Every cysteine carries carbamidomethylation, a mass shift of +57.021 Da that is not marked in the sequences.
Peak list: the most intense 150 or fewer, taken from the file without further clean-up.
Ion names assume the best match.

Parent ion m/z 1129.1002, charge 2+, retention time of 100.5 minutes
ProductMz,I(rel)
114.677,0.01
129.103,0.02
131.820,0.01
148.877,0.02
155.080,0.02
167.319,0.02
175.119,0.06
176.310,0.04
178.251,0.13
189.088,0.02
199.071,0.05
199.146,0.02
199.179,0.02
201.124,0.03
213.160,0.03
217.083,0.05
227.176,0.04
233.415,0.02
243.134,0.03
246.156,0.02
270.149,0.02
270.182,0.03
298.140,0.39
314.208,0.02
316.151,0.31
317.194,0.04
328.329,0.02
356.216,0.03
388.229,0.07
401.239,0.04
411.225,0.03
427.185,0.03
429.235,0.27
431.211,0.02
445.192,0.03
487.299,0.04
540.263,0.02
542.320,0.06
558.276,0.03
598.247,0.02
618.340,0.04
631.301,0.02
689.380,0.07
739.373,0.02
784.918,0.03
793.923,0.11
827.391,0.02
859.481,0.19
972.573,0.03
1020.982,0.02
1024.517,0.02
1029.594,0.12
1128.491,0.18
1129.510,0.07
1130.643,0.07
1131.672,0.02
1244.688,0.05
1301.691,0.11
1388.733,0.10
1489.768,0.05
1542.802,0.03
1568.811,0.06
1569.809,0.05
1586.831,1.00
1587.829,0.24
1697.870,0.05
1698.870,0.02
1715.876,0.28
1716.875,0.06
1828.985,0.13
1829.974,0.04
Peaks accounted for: y1 at 175.119, y2 at 246.156, y3 at 317.194, y4 at 388.229, y5 at 487.299, y6 at 618.340, y7 at 689.380, y9 at 859.481, y10 at 972.573, y11 at 1029.594, y13 at 1244.688, y14 at 1301.691, y15 at 1388.733, y16 at 1489.768, y17 at 1586.831, y17(2+) at 793.923, y18 at 1715.876, y19 at 1828.985, b2 at 217.083, b3 at 316.151, b4 at 429.235, b5 at 542.320, b16 at 1568.811, y17-H2O(2+) at 784.918, y18-H2O at 1697.870, b2-H2O at 199.071, b3-H2O at 298.140, b4-H2O at 411.225, a2 at 189.088, a4 at 401.239, int(II-CO) at 199.179, int(TV) at 201.124, int(VI) at 213.160, int(II) at 227.176, int(IE) at 243.134, int(TVI) at 314.208, int(IIE) at 356.216, b16 iso1 at 1569.809, y17 iso1 at 1587.829, y18-H2O iso1 at 1698.870, y18 iso1 at 1716.875, y19 iso1 at 1829.974
Match: DTVIIEPTSGNTGIGLAMVAAAR, probability 99%
Modifications: none; Calculated monoisotopic mass: 2256.1784 Da; Cleavages seen: 19 of 22; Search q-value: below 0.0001; Observed mass: 2256.186 Da; Order taken from the database: D1-T2, N11-T12, G15-L16

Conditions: Taxon: Moorella thermoacetica ATCC 39073. Experimental condition: strain: ATCC 39073. Cleavage enzyme: trypsin. Run on Orbitrap Fusion Lumos, fragmented with HCD.